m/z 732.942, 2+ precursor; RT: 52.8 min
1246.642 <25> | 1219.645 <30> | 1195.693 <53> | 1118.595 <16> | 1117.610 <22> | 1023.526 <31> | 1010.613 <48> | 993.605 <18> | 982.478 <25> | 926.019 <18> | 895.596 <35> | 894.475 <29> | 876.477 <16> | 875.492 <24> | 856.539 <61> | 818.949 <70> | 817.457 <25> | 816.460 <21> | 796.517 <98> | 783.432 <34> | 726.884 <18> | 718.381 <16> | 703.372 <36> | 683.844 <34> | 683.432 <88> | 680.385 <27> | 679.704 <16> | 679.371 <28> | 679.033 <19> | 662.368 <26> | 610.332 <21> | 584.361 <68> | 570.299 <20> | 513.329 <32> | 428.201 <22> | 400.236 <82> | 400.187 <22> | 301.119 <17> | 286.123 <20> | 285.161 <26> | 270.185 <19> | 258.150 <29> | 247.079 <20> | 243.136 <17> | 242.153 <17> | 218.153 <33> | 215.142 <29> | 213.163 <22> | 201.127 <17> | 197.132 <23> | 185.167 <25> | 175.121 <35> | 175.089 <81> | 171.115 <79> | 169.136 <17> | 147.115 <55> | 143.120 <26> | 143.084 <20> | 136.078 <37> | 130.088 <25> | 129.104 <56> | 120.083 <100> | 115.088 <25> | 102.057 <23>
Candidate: VAVGQDVIVALPGAR
Confidence in the match: confident
Mods: none
Monoisotopic mass: 1463.8460 Da
Intensity explained: 33%
Interpreted peaks:
- 143.120: a2
- 171.115: b2
- 175.121: y1
- 270.185: b3
- 285.161: internal-VGQ
- 301.119: internal-GQD
- 400.187: internal-VGQD
- 400.236: y4
- 570.299: b6
- 584.361: y6
- 683.432: y7
- 796.517: y8
- 895.596: y9
- 1010.613: y10
- 1195.693: y12

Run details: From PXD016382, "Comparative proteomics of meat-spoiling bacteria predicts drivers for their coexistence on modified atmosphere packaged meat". The sample: material: bacterial cells; medium: meat simulation medium; time: exponential growth phase. Cleavage enzyme: trypsin. Instrument: Q Exactive HF-X; fragmentation: HCD.